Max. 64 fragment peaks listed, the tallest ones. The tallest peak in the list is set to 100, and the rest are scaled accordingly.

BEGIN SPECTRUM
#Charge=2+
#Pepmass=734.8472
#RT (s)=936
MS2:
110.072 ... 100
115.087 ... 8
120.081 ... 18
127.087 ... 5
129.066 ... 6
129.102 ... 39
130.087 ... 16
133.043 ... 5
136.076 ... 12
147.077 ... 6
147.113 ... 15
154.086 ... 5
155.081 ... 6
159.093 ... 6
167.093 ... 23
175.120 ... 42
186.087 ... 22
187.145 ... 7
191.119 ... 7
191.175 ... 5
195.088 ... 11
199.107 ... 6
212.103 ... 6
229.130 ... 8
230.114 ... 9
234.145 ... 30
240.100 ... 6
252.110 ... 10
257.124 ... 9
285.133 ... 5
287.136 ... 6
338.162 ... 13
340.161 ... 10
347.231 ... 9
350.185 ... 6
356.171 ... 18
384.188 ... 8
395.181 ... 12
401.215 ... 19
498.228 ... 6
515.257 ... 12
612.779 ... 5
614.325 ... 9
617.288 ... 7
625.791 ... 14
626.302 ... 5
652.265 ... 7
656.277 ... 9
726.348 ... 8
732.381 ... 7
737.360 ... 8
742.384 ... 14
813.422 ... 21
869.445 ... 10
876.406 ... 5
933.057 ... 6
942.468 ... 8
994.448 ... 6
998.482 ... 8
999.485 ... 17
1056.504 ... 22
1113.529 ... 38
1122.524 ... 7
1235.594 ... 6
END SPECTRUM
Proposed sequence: AFHNE[+57.0215]AQVNPER
Confidence in the match: medium, 75%
Observed mass: 1467.680 Da
Ions assigned: imm H 110.072; y1 175.120; y9 1113.529; y7 813.422; y3 401.215; imm F 120.081; b3 356.171; y8 999.485; y10(2+) 625.791; y6 742.384; b3-H2O 338.162; y4 515.257; internal-HN 252.110; b5 656.277; y5 614.325; y3-NH3 384.188; a2 191.119; y10-NH3(2+) 617.288; y4-NH3 498.228; internal-NP 212.103; y2-NH3 287.136; internal-FH 285.133

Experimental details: This sample is of Homo sapiens origin. Recorded for this sample: run type: fraction series; strain: 143B osteosarcoma-derived cybrid; genotype: lacking mitochondrial MT-CO2 (Cox2); extract: blue-native gel slice, in-gel tryptic digest; fraction: 36. The protein sample was treated with trypsin for digestion. How were the spectra acquired? On Q Exactive, using HCD.